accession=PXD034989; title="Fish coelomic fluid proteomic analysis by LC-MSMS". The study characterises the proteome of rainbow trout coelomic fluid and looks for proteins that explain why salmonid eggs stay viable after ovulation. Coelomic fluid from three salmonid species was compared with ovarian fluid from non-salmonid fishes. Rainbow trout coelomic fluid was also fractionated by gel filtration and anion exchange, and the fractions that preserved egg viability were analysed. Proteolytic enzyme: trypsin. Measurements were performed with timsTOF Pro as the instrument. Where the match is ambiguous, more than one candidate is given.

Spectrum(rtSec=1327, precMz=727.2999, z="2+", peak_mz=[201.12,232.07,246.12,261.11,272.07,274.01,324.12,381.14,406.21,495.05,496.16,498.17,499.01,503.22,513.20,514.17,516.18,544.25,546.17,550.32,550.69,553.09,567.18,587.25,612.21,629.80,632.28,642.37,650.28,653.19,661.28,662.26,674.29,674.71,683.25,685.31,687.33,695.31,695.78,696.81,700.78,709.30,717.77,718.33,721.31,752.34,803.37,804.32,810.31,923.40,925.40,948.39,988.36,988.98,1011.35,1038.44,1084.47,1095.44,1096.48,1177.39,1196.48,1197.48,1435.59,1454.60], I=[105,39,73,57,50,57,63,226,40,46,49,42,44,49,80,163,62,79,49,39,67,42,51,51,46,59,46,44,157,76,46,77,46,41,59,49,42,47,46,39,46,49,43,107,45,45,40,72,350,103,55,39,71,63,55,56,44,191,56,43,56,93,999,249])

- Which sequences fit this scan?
    QETGDLC[Carbamidomethyl]EDC[Carbamidomethyl]VK [confident, 99%]

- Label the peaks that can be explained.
  406.21,y3
503.22,y4-H2O
513.20,b5-H2O
650.28,y5
804.32,b7
810.31,y6
923.40,y7
1095.44,y9
1196.48,y10